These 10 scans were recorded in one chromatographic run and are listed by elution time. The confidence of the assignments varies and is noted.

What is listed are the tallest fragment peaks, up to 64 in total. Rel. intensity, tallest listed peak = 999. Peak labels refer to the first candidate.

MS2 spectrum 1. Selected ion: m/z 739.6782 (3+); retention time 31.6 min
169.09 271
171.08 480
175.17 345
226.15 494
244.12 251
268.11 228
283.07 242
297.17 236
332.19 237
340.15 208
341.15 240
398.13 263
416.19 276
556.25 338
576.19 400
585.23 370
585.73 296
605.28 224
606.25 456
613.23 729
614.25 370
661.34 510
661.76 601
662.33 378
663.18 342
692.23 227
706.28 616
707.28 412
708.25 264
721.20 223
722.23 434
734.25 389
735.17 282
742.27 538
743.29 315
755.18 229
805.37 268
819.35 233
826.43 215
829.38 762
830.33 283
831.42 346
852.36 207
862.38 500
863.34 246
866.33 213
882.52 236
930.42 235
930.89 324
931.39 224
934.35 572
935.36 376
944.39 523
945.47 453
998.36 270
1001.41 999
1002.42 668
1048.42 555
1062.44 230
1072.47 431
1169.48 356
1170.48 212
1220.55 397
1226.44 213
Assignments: none made
Peptide: none found

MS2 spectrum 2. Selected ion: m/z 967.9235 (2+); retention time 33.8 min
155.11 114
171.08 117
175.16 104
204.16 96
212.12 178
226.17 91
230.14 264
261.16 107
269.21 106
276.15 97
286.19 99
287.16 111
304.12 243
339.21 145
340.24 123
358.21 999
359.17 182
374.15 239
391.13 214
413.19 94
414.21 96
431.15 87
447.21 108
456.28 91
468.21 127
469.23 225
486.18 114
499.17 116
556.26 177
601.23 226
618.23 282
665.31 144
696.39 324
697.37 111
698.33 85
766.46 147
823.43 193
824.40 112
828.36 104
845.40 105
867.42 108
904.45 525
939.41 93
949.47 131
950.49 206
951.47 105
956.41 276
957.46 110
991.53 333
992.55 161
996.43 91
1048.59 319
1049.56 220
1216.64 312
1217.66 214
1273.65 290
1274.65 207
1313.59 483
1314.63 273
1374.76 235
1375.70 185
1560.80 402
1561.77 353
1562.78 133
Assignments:
  204.16 y2 +GK
  261.16 y3 +G
  358.21 y4 +P
  486.18 y5 +Q
  696.39 y7 +PI
  867.42 y9 +GN
  996.43 y10 +E
  1216.64 y12 +GY
  1313.59 y13 +P
  304.12 b2 +C[+71.0371]E
  391.13 b3 +S
  939.41 b8
  468.21 y5-H2O
  469.23 y5-NH3
  276.15 a2
  359.17 y4 isotope
  697.37 y7 isotope
  1217.66 y12 isotope
  1314.63 y13 isotope
Peptide: C[+71.0371]ESC[+57.0215]APGYEGNPIQPGGK
P(correct): 0.75
Could also be: anything else - 0.25

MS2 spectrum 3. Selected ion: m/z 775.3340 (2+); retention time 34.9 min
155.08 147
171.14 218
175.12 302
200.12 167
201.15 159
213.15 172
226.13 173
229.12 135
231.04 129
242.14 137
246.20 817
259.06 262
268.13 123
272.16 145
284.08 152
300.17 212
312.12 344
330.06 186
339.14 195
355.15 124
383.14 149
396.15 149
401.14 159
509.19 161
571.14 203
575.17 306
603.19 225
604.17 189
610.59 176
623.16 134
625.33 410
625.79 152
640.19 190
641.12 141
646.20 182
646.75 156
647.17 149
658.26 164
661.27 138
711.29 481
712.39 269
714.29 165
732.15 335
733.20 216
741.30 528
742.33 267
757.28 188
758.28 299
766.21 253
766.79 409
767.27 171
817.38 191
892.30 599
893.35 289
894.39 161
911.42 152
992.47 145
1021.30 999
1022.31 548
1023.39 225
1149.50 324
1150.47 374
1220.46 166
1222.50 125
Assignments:
  175.12 y1 +R
  246.20 y2 +A
  603.19 y5 +NQD
  732.15 y6 +E
  892.30 y7 +C[+57.0215]
  1021.30 y8 +E
  1149.50 y9 +K
  575.17 y9++
  1220.46 y10 +A
  646.20 y11++ +A
  711.29 y12++ +E
  259.06 b2 +EE
  330.06 b3 +A
  401.14 b4 +A
  658.26 b6 +KE
  229.12 y2-NH3
  714.29 y6-H2O
  312.12 b3-H2O
  383.14 b4-H2O
  640.19 b6-H2O
  231.04 a2
  766.21 p-H2O++
  893.35 y7 isotope
  1022.31 y8 isotope
Peptide: EEAAKEC[+57.0215]ENQDAR
P(correct): 0.99
Could also be: n/a
Theoretical neutral mass: 1548.6474 Da
Precursor error: +3.9 ppm
Peptide ends: one end was not made by the enzyme

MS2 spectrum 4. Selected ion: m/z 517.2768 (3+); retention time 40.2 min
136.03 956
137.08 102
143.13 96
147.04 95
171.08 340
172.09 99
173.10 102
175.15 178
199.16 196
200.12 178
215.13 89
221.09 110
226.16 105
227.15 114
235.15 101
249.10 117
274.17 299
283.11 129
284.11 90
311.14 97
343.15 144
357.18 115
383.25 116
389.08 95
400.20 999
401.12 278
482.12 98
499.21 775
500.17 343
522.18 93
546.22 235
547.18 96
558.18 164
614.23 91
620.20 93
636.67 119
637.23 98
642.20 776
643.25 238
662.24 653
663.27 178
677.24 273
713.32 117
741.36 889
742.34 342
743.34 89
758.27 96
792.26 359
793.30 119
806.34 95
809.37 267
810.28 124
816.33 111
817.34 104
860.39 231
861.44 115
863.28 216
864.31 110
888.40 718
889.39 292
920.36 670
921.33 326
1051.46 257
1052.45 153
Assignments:
  175.15 y1 +R
  343.15 y3 +PA
  400.20 y4 +G
  499.21 y5 +V
  662.24 y6 +Y
  809.37 y7 +F
  642.20 b6
  741.36 b7 +V
  888.40 b8 +F
  1051.46 b9 +Y
  614.23 a6
  136.03 imm(Y)
  401.12 y4 isotope
  500.17 y5 isotope
  643.25 b6 isotope
  663.27 y6 isotope
  742.34 b7 isotope
  810.28 y7 isotope
  889.39 b8 isotope
  1052.45 b9 isotope
Peptide: RELGGEVFYVGPAR
P(correct): 0.99
Could also be: n/a
Theoretical neutral mass: 1548.8049 Da
Precursor error: +2.4 ppm
Peptide ends: one end was not made by the enzyme

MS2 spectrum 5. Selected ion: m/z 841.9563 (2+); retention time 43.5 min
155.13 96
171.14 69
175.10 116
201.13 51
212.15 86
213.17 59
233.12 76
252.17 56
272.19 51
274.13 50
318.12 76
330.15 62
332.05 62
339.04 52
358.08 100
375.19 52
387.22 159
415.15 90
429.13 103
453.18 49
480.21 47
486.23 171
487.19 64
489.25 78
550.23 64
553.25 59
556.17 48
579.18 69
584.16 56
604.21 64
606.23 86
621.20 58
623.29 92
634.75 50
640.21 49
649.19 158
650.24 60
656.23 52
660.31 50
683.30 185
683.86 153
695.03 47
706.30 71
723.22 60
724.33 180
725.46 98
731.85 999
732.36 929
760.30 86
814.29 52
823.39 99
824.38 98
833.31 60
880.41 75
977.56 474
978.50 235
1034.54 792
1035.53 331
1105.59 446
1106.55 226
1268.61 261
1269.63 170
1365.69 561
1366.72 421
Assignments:
  175.10 y1 +R
  274.13 y2 +V
  387.22 y3 +I
  486.23 y4 +V
  623.29 y5 +H
  724.33 y6 +T
  823.39 y7 +V
  880.41 y8 +G
  977.56 y9 +P
  489.25 y9++
  1034.54 y10 +G
  1105.59 y11 +A
  553.25 y11++
  1268.61 y12 +Y
  634.75 y12++
  1365.69 y13 +P
  683.30 y13++
  731.85 y14++ +P
  760.30 y15++ +G
  318.12 b3 +YGP
  415.15 b4 +P
  649.19 b6 +YA
  706.30 b7 +G
  606.23 y5-NH3
  550.23 a5
  621.20 a6
  487.19 y4 isotope
  650.24 b6 isotope
  725.46 y6 isotope
  978.50 y9 isotope
  1035.53 y10 isotope
  1106.55 y11 isotope
  1269.63 y12 isotope
  1366.72 y13 isotope
Peptide: YGPPYAGPGVTHVIVR
P(correct): 0.99
Could also be: n/a
Theoretical neutral mass: 1681.8940 Da
Precursor error: +2.4 ppm
Peptide ends: one end was not made by the enzyme

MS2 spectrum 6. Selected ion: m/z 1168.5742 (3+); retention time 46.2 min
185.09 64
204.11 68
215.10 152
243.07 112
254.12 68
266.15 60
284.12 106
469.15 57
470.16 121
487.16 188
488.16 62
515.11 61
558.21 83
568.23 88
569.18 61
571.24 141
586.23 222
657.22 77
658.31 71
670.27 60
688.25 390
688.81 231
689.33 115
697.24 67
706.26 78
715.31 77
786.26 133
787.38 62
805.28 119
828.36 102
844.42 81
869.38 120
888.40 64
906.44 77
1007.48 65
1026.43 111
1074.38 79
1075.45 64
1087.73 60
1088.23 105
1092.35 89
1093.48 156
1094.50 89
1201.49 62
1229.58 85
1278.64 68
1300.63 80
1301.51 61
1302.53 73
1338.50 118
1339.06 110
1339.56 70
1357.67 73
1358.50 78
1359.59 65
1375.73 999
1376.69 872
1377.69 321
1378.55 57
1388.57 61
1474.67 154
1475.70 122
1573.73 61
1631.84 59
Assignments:
  284.12 y2 +HK
  470.16 y3 +W
  571.24 y4 +T
  670.27 y5 +V
  869.38 y7 +AQ
  1093.48 y9 +SH
  1278.64 y11 +GQ
  1375.73 y12 +P
  688.25 y12++
  1474.67 y13 +V
  1573.73 y14 +V
  1302.53 y23++
  1338.50 y24++ +A
  1026.43 y28+++
  243.07 b2 +IE
  828.36 b8
  266.15 y2-H2O
  1357.67 y12-H2O
  215.10 a2
  1229.58 y22-NH3++ or y22-H2O++
  1094.50 y9 isotope
  1376.69 y12 isotope
  1475.70 y13 isotope
Peptide: IEPSSSQVAEGQTLDLNC[+57.0215]VVPGQSHAQVTWHK isolated at M+1
P(correct): 0.85
Could also be: anything else - 0.15
Theoretical neutral mass: 3501.6947 Da

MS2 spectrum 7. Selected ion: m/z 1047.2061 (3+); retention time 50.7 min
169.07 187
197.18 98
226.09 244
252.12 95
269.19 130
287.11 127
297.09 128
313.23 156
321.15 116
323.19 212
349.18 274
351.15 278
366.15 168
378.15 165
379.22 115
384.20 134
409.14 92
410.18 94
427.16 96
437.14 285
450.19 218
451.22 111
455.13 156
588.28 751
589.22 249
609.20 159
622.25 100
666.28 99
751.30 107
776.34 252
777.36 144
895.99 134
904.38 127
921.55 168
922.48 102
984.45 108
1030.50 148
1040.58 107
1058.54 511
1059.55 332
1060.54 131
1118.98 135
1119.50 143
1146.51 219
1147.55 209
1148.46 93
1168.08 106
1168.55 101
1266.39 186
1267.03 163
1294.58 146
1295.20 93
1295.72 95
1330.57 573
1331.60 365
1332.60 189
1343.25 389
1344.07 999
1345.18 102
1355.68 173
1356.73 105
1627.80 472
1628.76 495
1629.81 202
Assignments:
  321.15 y3 +SSK
  378.15 y4 +G
  588.28 y6 +PL
  776.34 y8 +ST
  1146.51 y12
  1330.57 y14 +PS
  1627.80 y17 +PSL
  1118.98 y23++
  1168.08 y24++ +V
  1266.39 y26++ +PV
  1294.58 y27++ +G
  1343.25 y28++ +P
  895.99 y28+++
  287.11 b4
  384.20 b5 +P
  455.13 b6 +A
  609.20 b8 +PG
  904.38 b11 +PVV
  366.15 b5-H2O
  437.14 b6-H2O
  1058.54 b13-H2O
  427.16 a6
  589.22 y6 isotope
  777.36 y8 isotope
  1059.55 b13-H2O isotope
  1331.60 y14 isotope
  1628.76 y17 isotope
Peptide: ASAGPAPGPVVTAEGLHPSLPSPTGN[+0.9840]STPLGSSK
P(correct): 0.80
Could also be: anything else - 0.20

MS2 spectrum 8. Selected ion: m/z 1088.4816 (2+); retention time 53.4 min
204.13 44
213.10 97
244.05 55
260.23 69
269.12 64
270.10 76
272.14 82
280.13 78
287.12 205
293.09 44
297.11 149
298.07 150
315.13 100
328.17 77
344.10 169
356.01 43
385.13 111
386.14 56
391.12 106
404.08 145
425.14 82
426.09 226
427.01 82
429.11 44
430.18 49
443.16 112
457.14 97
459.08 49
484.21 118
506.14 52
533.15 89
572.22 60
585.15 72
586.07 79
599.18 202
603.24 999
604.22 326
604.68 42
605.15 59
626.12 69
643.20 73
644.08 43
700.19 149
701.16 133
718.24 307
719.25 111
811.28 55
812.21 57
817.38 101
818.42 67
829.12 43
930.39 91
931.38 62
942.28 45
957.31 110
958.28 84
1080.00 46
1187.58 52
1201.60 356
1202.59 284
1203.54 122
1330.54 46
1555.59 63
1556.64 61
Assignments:
  260.23 y2 +IK
  391.12 y3 +M
  506.14 y4 +D
  817.38 y7 +VDP
  930.39 y8 +L
  1201.60 y10 +PC[+71.0371]
  1330.54 y11 +E
  315.13 b2 +QW
  443.16 b3 +Q
  297.11 b2-H2O
  298.07 b2-NH3
  425.14 b3-H2O
  426.09 b3-NH3
  585.15 b4-H2O
  700.19 b5-H2O
  829.12 b6-NH3
  957.31 b7-H2O
  287.12 a2
  603.24 y5 or b4
  718.24 b5 or y6
  427.01 b3-NH3 isotope
  1202.59 y10 isotope
Peptide: QWQC[+57.0215]DQEPC[+71.0371]LVDPDMIK
P(correct): 0.70
Could also be: anything else - 0.30

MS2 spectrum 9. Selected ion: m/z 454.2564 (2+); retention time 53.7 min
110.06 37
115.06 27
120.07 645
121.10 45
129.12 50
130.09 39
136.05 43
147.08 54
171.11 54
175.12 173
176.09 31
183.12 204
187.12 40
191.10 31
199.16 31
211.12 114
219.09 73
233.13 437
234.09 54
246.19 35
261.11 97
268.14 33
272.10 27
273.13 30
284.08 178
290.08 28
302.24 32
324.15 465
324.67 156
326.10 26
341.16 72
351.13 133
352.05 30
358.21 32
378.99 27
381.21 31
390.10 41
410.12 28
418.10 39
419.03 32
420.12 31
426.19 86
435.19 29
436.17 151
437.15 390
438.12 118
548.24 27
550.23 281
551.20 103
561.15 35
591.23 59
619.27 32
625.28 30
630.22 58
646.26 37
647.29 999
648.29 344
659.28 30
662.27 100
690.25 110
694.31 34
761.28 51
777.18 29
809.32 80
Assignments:
  175.12 y1 +R
  290.08 y2 +D
  437.15 y3 +F
  550.23 y4 +L
  647.29 y5 +P
  324.15 y5++
  261.11 b2 +FL
  358.21 b3 +P
  272.10 y2-H2O
  273.13 y2-NH3
  233.13 a2
  438.12 y3 isotope
  551.20 y4 isotope
  648.29 y5 isotope
Peptide: FLPLFDR
P(correct): 0.90
Could also be: n/a
Theoretical neutral mass: 906.4963 Da
Precursor error: +2.1 ppm

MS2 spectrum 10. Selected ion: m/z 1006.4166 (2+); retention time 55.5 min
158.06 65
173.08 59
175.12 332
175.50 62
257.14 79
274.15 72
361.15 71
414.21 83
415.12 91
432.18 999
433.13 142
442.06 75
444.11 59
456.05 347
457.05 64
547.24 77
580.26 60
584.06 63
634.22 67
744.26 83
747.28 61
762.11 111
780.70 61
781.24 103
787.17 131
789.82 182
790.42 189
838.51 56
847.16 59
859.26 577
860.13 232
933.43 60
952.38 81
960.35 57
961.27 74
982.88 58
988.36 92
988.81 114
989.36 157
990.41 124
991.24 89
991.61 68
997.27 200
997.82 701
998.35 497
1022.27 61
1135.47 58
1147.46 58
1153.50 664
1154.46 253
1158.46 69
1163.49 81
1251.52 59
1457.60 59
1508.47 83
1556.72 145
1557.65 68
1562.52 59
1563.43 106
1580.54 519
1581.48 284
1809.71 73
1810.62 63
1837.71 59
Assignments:
  175.12 y1 +R
  274.15 y2 +V
  361.15 y3 +S
  432.18 y4 +A
  547.24 y5 +D
  634.22 y6 +S
  747.28 y7 +L
  933.43 y8 +W
  1153.50 y10 +YG
  1556.72 y13 +QC[+57.0215]D
  456.05 b4
  584.06 b5 +Q
  744.26 b6 +C[+57.0215]
  859.26 b7 +D
  1022.27 b8 +Y
  1580.54 b13
  1837.71 b16 +ASV
  158.06 y1-NH3
  257.14 y2-NH3
  414.21 y4-H2O
  415.12 y4-NH3
  1135.47 y10-H2O
  1251.52 y11-NH3
  1562.52 b13-H2O
  1563.43 b13-NH3
  1809.71 a16
  997.27 p-H2O++
  998.35 p-NH3++
  433.13 y4 isotope
  457.05 b4 isotope
  860.13 b7 isotope
  1154.46 y10 isotope
  1557.65 y13 isotope
  1581.48 b13 isotope
Peptide: NGFDQC[+57.0215]DYGWLSDASVR and a sodium ion in place of a proton (+21.982 Da), position not fixed by the fragments
P(correct): 0.90
Could also be: n/a

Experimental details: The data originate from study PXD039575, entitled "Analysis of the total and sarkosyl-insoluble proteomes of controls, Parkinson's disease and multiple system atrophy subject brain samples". Sample: Homo sapiens. The study examines the protein composition of alpha-synuclein inclusions in Parkinson's disease and multiple system atrophy. Total solubilized and sarkosyl-insoluble extracts of post-mortem brain tissue from patients and control subjects were compared by label-free proteomics, which was also used to quantify alpha-synuclein in homogenates and insoluble pellets. Recorded for this sample: material: post-mortem brain tissue. Proteins were proteolysed with trypsin. Fragmentation was carried out by HCD, with Orbitrap Fusion Lumos as the instrument. Fragment tolerance: 0.5 m/z.